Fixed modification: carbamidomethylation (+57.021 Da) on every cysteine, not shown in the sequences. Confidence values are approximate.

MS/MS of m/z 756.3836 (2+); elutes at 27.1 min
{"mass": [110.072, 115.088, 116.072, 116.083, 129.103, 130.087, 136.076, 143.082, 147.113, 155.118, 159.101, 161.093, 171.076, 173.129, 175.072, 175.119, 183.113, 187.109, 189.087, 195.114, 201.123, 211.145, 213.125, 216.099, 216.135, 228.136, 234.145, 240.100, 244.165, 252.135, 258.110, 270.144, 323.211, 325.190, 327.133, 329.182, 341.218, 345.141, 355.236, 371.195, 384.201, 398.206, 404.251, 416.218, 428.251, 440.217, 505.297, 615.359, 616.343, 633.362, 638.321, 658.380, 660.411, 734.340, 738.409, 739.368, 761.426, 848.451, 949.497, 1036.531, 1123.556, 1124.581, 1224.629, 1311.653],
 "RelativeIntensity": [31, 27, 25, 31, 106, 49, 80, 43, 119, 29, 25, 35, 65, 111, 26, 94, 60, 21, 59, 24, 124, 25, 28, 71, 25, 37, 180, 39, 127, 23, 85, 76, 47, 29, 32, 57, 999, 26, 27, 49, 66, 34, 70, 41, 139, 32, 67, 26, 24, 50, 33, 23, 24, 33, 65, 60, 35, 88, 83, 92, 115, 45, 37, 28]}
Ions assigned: 147.113 -> y1 +K, 234.145 -> y2 +S, 404.251 -> y4 +GI, 505.297 -> y5 +T, 633.362 -> y6 +Q, 761.426 -> y7 +Q, 848.451 -> y8 +S, 949.497 -> y9 +T, 1036.531 -> y10 +S, 1123.556 -> y11 +S, 1224.629 -> y12 +T, 1311.653 -> y13 +S, 201.123 -> b2 +LS, 129.103 -> y1-H2O, 130.087 -> y1-NH3, 216.135 -> y2-H2O, 416.218 -> y8-NH3(2+), 183.113 -> b2-H2O, 270.144 -> b3-H2O, 371.195 -> b4-H2O, 173.129 -> a2
Peptide: LSSTSSTSQQTGISK [99%]
Mods: none
Chemical formula: C60H106N18O27
Precursor error: +3.4 ppm
Bonds covered: 12 of 14
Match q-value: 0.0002
Source protein: Germline survival defective-1 (gls-1, Q8I4M5)
Residues: 135-149
Organism: Caenorhabditis elegans
Measured neutral mass: 1510.753 Da

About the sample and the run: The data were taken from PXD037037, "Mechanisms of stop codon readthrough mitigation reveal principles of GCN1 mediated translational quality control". The study's record names Caenorhabditis elegans and Homo sapiens. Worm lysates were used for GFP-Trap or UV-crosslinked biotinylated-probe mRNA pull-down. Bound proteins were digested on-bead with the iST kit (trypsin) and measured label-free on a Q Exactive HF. Digestion: trypsin. Instrument: Q Exactive HF; fragmentation: HCD.